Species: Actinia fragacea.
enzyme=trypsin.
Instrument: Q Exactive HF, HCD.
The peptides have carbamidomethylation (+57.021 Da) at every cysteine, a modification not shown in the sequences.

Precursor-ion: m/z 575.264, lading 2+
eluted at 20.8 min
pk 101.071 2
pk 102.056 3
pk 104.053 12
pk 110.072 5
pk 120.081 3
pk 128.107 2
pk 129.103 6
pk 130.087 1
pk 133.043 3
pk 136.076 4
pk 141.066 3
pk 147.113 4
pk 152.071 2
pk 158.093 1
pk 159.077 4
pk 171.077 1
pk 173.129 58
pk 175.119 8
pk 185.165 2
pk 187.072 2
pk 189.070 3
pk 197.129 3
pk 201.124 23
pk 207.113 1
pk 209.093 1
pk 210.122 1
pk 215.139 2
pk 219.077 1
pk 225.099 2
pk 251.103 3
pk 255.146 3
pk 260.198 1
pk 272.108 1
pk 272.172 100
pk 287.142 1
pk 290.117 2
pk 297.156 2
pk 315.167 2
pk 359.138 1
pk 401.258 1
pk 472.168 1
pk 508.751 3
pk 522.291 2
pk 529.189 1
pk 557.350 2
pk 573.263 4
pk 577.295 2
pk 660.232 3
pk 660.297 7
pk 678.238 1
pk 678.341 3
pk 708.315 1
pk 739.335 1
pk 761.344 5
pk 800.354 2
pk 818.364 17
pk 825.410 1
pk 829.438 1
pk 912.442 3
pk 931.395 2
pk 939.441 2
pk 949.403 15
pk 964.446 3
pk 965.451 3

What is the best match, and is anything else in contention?
  SIMGTSGEDPR, 99%

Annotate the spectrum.
- 175.119: y1
- 272.172: y2
- 573.263: y5
- 660.297: y6
- 761.344: y7
- 818.364: y8
- 949.403: y9
- 201.124: b2
- 158.093: y1-NH3
- 255.146: y2-NH3
- 800.354: y8-H2O
- 931.395: y9-H2O
- 173.129: a2
- 141.066: int GT-H2O
- 159.077: int GT
- 187.072: int GE
- 189.070: int MG
- 272.108: int MGT-H2O
- 290.117: int MGT
- 102.056: Imm-E
- 104.053: Imm-M

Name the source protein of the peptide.
Endothelin-converting enzyme homolog isoform X1 (LOC116305239, A0A6P8IYD3, Actinia tenebrosa), residues 438 to 448.